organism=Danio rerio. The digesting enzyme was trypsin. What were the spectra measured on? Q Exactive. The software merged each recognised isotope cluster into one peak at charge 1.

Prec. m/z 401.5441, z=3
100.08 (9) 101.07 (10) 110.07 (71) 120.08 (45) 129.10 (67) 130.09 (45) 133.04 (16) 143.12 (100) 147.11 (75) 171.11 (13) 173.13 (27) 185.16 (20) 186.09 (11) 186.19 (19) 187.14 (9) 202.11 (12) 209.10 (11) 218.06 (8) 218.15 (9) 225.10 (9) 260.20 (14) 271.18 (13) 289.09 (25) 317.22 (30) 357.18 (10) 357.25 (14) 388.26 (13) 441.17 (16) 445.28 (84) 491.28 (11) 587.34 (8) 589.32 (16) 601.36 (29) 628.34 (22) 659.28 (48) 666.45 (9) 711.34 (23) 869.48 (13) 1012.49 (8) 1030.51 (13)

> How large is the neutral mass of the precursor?
1201.610 Da, where the mass equals 3 times (m/z − 1.00728).

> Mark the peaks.
147.11: y1 +K
260.20: y2 +L
317.22: y3 +G
388.26: y4 +A
445.28: y5 +G
659.28: b6
129.10: y1-H2O
130.09: y1-NH3
143.12: int GL-CO
171.11: int GL
186.09: int GAG
209.10: int AH
225.10: int HS
441.17: int HSTD
110.07: Imm-H
120.08: Imm-F

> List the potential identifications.
1) FAHSTDVGAGLK	99%

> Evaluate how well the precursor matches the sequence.
The calculated m/z is 401.5437, so the error is +1.1 ppm.

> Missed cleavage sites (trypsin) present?
Count: 0.

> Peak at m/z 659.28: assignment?
The ion b6 accounts for m/z 659.28: the first 6 residues (FAHSTD), charge 1+.

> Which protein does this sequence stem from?
Protein disulfide-isomerase (pdia7, Q6NXB9), residues 176 to 187.